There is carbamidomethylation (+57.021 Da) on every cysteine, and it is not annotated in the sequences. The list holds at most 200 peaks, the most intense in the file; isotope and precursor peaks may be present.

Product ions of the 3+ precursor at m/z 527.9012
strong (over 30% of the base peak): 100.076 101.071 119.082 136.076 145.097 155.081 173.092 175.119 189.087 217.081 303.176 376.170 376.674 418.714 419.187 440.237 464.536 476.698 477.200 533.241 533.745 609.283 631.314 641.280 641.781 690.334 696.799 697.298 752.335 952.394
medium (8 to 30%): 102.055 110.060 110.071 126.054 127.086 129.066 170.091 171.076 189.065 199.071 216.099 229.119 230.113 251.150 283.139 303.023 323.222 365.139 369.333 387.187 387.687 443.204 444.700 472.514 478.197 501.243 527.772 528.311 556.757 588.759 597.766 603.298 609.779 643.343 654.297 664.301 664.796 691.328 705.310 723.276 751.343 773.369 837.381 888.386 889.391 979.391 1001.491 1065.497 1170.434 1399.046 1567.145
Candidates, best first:
  ATQSELDM[Oxidation]SYHQR 0.90
Calculated monoisotopic mass: 1580.6889 Da
Error: -4.5 ppm
Explained intensity: 60%
Bonds covered: 11 of 12
Order not shown by the fragments: A1-T2
Fragment matches: 101.071 Imm-Q, 102.055 Imm-E, 110.071 Imm-H, 136.076 Imm-Y, 145.097 a2, 155.081 b2-H2O, 173.092 b2, 175.119 y1, 189.087 internal SE-CO, 199.071 internal SE-H2O, 216.099 internal QS, 217.081 internal SE, 229.119 internal LD, 230.113 internal TQ, 283.139 b3-H2O, 303.176 y2, 387.187 y6-CH4SO 2+, 387.687 y6-CH4SO 2+ iso1, 419.187 y6 2+, 440.237 y3, 444.700 y7-CH4SO 2+, 476.698 y7 2+, 477.200 y7 2+ iso1, 501.243 y8-CH4SO 2+, 533.241 y8 2+, 533.745 y8 2+ iso1, 588.759 y9-H2O 2+, 597.766 y9 2+, 603.298 y4, 609.283 y10-CH4SO 2+, 609.779 y10-CH4SO 2+ iso1, 641.280 y10 2+, 641.781 y10 2+ iso1, 690.334 y5, 696.799 y11-NH3 2+, 697.298 y11-NH3 2+ iso1, 705.310 y11 2+, 773.369 y6-CH4SO, 837.381 y6, 952.394 y7, 979.391 b9, 1065.497 y8

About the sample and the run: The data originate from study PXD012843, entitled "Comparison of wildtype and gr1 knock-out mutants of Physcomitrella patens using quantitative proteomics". Sampled organism(s): Physcomitrium patens. 15N metabolic labelling of protonema, mill homogenisation, SDS extraction, FASP tryptic digestion; nanoLC C18 50 cm gradient on Q Exactive Plus, positive mode, top-12 HCD data-dependent acquisition. Conditions of this sample: material: protonema; treatment: high light; time: 1 h; mixed genotypes: wild type background (plastid roGFP2 sensor line) and gr1 knockout. The proteins underwent trypsin digestion. Precursors were fragmented using HCD.